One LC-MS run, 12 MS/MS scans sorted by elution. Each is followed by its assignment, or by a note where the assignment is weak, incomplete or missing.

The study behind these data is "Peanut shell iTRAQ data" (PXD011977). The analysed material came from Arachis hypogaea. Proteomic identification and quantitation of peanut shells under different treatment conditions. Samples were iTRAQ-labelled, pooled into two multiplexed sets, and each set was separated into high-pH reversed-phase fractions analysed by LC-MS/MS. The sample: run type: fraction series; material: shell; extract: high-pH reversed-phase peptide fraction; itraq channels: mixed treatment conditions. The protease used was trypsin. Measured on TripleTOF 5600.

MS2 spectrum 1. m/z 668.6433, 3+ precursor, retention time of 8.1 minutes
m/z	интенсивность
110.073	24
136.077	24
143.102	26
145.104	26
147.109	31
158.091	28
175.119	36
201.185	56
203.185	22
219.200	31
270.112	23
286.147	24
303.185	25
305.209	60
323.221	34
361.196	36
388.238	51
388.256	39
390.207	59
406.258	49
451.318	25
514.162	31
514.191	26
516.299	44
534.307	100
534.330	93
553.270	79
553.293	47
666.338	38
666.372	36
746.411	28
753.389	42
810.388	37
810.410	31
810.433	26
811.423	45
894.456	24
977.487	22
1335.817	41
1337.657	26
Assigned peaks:
175.119,y1 +R
390.207,y4 +SAG
553.270,y5 +Y
753.389,y7 +SL
810.410,y8 +G
406.258,b1 +(itraq8)-T
746.411,b4 +QPN(deam)
158.091,y1-NH3
286.147,y3-NH3
516.299,b2-H2O
136.077,Y immonium
Top hit: (itraq8)-TQPN(deam)GEDM(ox)GSLYSAGR
Est. probability: 75%
Lower-ranked matches: (itraq8)-TQPNGEDM(ox)GSLYSAGR picked at isotope +1 10%; another sequence or form 15%
Measured neutral mass: 2002.908 Da

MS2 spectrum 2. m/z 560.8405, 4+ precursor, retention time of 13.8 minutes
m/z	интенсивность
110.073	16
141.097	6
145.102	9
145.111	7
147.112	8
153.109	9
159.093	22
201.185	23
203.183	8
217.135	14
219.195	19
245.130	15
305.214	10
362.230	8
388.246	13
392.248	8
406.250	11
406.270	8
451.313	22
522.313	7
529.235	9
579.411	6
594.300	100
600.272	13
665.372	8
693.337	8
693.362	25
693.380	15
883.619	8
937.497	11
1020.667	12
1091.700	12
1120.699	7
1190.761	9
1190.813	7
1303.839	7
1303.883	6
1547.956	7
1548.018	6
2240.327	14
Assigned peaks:
451.313,y1 +K(itraq8)
883.619,y2 +K(itraq8)
1020.667,y3 +H
1091.700,y4 +A
1190.761,y5 +V
1303.883,y6 +I
1548.018,y8 +PF
392.248,b1 +(itraq8)-S
594.300,b3 +SD
693.380,b4 +V
937.497,b6 +PF
217.135,internal PF-CO
245.130,internal PF
110.073,H immonium
305.214,whole tag
Top hit: (itraq8)-SSDVPFIVAHK(itraq8)K(itraq8)
Est. probability: 99%
Chemical formula: C82[13C]21H170N25[15N]3O26
Error: -5.7 ppm
Measured neutral mass: 2239.333 Da
Specificity: one end was not made by the enzyme
Residues the ladder does not order: S2-D3, P5-F6

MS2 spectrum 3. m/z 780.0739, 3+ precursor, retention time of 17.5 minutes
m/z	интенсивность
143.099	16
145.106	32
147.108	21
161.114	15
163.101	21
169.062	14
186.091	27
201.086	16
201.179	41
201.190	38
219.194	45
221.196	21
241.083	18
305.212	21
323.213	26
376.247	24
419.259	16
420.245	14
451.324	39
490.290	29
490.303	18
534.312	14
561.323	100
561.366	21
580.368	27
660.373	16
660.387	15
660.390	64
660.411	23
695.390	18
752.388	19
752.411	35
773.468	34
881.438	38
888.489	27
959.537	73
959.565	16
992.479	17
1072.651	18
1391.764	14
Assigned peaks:
451.324,y1 +K(itraq8)
580.368,y2 +E
695.390,y3 +D
752.411,y4 +G
881.438,y5 +Q(deam)
376.247,b1 +(itraq8)-A
490.290,b2 +N
561.323,b3 +A
660.390,b4 +V
773.468,b5 +L
888.489,b6 +N(deam)
959.537,b7 +A
1072.651,b8 +L
992.479,y6-NH3
201.086,internal AE
305.212,whole tag
Top hit: (itraq8)-ANAVLN(deam)ALAEGQQ(deam)GDEK(itraq8)
Est. probability: 95%
Chemical formula: C85[13C]14H164N26[15N]2O36
Error: -11.7 ppm
Source protein: Probable 6-phosphogluconolactonase (Ahy_A08g037935, A0A445BSF3)
Measured neutral mass: 2337.200 Da
Residues the ladder does not order: A9-Q12

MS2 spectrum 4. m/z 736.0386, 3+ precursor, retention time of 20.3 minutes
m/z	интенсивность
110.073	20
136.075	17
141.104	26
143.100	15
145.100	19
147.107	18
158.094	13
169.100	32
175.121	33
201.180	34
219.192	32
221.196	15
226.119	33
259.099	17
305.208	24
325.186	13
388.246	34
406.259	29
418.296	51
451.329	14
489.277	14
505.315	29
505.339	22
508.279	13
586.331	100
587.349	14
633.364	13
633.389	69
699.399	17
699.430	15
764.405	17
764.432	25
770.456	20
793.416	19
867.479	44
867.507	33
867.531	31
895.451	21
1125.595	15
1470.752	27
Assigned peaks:
175.121,y1 +R
489.277,y4 +QVS
586.331,y5 +P
770.456,y7 +AL
867.507,y8 +P
1125.595,y11 +GSN
406.259,b1 +(itraq8)-T
633.389,b3 +VQ
764.432,b4 +M
895.451,b5 +M
158.094,y1-NH3
867.479,a5
325.186,internal PQV
Top hit: (itraq8)-TVQMMN(deam)AGSNPALPQVSR
Est. probability: 70%
Lower-ranked matches: (itraq8)-TVQMMNAGSNPALPQVSR picked at isotope +1 20%
Source protein: Zinc finger CCCH domain-containing protein (Ahy_B09g099446, A0A444XUN6)
Measured neutral mass: 2205.094 Da

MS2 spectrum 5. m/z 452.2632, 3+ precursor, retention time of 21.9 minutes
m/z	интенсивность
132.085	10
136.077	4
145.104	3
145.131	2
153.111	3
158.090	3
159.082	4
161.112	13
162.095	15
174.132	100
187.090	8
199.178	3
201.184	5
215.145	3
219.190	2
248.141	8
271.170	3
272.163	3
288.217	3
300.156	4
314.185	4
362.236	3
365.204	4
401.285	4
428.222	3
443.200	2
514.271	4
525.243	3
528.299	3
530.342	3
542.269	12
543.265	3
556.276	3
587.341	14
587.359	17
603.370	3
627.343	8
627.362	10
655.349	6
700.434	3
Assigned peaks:
401.285,y3 +IIR
587.359,y5 +GE
700.434,y6 +I
428.222,b4
542.269,b5 +N
655.349,b6 +L
158.090,y1-NH3
525.243,b5-NH3
514.271,a5
Top hit: VGRDNLIGEIIR
Est. probability: 75%
Lower-ranked matches: another sequence or form 25%
Measured neutral mass: 1353.768 Da

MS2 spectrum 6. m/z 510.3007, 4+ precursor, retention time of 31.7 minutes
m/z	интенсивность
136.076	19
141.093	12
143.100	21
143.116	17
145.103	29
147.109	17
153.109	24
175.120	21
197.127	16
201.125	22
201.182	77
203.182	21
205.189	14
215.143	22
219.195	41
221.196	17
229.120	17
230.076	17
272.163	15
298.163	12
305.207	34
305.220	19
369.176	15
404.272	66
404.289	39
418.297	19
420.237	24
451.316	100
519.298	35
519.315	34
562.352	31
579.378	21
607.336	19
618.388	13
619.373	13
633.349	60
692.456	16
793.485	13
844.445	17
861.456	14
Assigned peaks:
451.316,y1 +K(itraq8)
579.378,y2 +Q
692.456,y3 +L
404.289,b1 +(itraq8)-V
519.315,b2 +N(deam)
633.349,b3 +N
861.456,b5 +LD
562.352,y2-NH3
844.445,b5-NH3
Top hit: (itraq8)-VN(deam)NLDLTGITLQK(itraq8)
Est. probability: 90%
Lower-ranked matches: (itraq8)-VNN(deam)LDLTGITLQK(itraq8) 10%
Chemical formula: C76[13C]14H156N22[15N]2O28
Error: -9.5 ppm
Measured neutral mass: 2037.174 Da
Residues the ladder does not order: L4-D5, L6-T10

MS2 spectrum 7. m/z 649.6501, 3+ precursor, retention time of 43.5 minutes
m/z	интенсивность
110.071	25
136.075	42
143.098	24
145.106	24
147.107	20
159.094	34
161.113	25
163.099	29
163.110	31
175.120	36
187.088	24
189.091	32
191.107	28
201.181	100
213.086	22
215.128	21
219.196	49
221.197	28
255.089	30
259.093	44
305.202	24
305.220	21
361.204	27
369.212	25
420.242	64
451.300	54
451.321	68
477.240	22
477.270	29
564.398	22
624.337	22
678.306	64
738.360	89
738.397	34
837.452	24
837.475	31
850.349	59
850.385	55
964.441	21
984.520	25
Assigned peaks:
175.120,y1 +R
361.204,y2 +W
850.385,y7
420.242,b1 +(itraq8)-N(deam)
477.270,b2 +G
624.337,b3 +F
738.360,b4 +N
837.452,b5 +V
984.520,b6 +F
159.094,W immonium
Top hit: (itraq8)-N(deam)GFNVFLGN(deam)STEWR
Est. probability: 98%
Chemical formula: C81[13C]7H127N22[15N]O27
Error: -9.9 ppm
Source protein: Delta-1-pyrroline-5-carboxylate synthase (Ahy_A04g019607, A0A445DGC5)
Measured neutral mass: 1945.928 Da
Residues the ladder does not order: G8-E12

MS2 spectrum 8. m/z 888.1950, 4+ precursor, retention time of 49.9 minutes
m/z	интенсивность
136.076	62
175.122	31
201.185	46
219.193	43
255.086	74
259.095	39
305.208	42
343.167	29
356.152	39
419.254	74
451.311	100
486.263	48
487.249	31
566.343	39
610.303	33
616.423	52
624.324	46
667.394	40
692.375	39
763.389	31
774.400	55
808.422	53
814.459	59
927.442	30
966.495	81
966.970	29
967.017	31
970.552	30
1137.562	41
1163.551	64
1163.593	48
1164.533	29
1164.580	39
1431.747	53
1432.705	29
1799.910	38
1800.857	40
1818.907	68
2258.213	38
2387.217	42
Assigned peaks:
175.122,y1 +R
610.303,y5
808.422,y7 +VV
1163.551,y10 +PEE
966.970,y17(2+)
624.324,b9(2+)
1431.747,b11 +LA
1818.907,b15
966.495,b16(2+) +I
1137.562,b19(2+) +IDN
2387.217,b20 +L
1800.857,b15-H2O
136.076,Y immonium
305.208,whole tag
Top hit: (itraq8)-TDSRPSIAN(deam)LAGENSIIDNLPEEVVANSYR
Est. probability: 80%
Lower-ranked matches: another sequence or form 20%
Measured neutral mass: 3548.751 Da

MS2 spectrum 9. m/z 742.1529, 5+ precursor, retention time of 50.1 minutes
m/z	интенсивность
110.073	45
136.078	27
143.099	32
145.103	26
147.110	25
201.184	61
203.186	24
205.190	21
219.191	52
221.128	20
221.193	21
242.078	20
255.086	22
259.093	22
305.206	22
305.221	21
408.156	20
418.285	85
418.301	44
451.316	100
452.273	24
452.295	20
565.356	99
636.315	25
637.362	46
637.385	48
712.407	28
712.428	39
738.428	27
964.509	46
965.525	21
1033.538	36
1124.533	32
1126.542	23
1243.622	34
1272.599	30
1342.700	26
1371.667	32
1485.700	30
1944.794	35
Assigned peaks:
451.316,y1 +K(itraq8)
637.385,y3 +GE
738.428,y4 +T
418.301,b1 +(itraq8)-L
565.356,b2 +F
712.428,b3 +F
964.509,b5 +HD
1124.533,b6 +C(cam)
636.315,b7(2+) +F
1485.700,b9 +VN(deam)
1272.599,y9-NH3
1944.794,b14-NH3
110.073,H immonium
Top hit: (itraq8)-LFFHDC(cam)FVN(deam)GC(cam)DGSILLDDTSTFTGEK(itraq8) picked at isotope +2
Est. probability: 85%
Lower-ranked matches: another sequence or form 15%
Chemical formula: C150[13C]14H246N38[15N]2O53S2
Measured neutral mass: 3705.728 Da (M+2 peak)
Residues the ladder does not order: H4-D5, V8-N9, G10-F23, G25-E26

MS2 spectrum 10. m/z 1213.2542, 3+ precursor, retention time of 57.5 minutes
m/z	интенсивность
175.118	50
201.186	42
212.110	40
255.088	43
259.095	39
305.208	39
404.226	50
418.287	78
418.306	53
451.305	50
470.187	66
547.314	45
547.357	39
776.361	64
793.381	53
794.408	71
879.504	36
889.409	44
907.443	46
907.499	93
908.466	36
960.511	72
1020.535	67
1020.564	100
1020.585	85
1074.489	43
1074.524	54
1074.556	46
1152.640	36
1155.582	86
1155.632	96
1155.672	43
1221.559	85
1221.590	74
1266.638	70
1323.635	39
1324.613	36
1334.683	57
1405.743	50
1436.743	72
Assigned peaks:
175.118,y1 +R
404.226,y3 +TQ
776.361,y6 +NEE
1074.524,y9 +NAL
1221.590,y10 +F
1334.683,y11 +L
889.409,y15(2+)
794.408,b4
907.499,b5 +L
1020.564,b6 +L
1266.638,b8 +MN(deam)
1323.635,b9 +G
1436.743,b10 +L
470.187,internal PNEE
Top hit: (itraq8)-LEC(cam)SLLMN(deam)GLVIDPNEEALFNALNEETQR
Est. probability: 90%
Chemical formula: C149[13C]7H253N40[15N]O54S2
Error: -15.1 ppm
Source protein: UDP-glucose:glycoprotein glucosyltransferase (Ahy_A10g050686, A0A445BA60)
Measured neutral mass: 3636.741 Da
Residues the ladder does not order: L1-S4, M7-N8, V11-P14, N15-A18, N21-L23, N24-E26, T27-Q28

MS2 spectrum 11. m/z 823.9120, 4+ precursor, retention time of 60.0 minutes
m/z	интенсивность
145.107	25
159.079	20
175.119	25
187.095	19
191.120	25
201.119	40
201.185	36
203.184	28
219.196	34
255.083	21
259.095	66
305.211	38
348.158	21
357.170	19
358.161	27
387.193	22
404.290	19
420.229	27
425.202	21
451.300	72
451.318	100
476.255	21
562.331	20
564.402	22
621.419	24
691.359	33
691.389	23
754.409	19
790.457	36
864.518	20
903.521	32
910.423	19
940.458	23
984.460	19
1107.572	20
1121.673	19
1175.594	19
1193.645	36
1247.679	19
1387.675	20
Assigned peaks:
451.318,y1 +K(itraq8)
621.419,y3 +AV
864.518,y5 +NE
562.331,b2 +(itraq8)-WA
691.359,b3 +E
903.521,b5 +VL
1247.679,b9
940.458,y15-H2O(2+)
348.158,internal AFE
305.211,whole tag
Top hit: (itraq8)-WAEVLSADAFSAFEDAGLENNEAVK(itraq8) picked at isotope +1
Est. probability: 75%
Lower-ranked matches: (itraq8)-WAEVLSADAFSAFEDAGLEN(deam)NEAVK(itraq8) 10%; another sequence or form 15%
Source protein: Serine hydroxymethyltransferase (Ahy_Scaffold1g107467, A0A444WW04)
Measured neutral mass: 3291.619 Da (M+1 peak)

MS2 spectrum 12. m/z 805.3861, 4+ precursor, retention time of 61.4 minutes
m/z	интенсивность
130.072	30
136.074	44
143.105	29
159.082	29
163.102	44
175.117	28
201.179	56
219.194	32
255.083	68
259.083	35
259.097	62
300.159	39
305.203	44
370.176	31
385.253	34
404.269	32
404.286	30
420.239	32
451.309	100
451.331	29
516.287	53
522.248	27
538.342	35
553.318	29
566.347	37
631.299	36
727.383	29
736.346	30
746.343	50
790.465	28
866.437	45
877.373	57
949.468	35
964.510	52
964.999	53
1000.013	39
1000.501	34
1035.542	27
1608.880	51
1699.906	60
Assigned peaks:
175.117,y1 +R
385.253,y3 +PI
516.287,y4 +M
746.343,y6 +N(deam)D
877.373,y7 +M
404.286,b1 +(itraq8)-V
1699.906,b12
964.510,b14(2+) +ID
1000.013,b15(2+) +A
1035.542,b16(2+) +A
Top hit: (itraq8)-VLEQLNVFAHEDIDAAAEAMN(deam)DMPIR picked at isotope +1
Est. probability: 30%
Lower-ranked matches: (itraq8)-VLEQLN(deam)VFAHEDIDAAAEAMN(deam)DMPIR 20%; another sequence or form 50%
Measured neutral mass: 3217.515 Da (M+1 peak)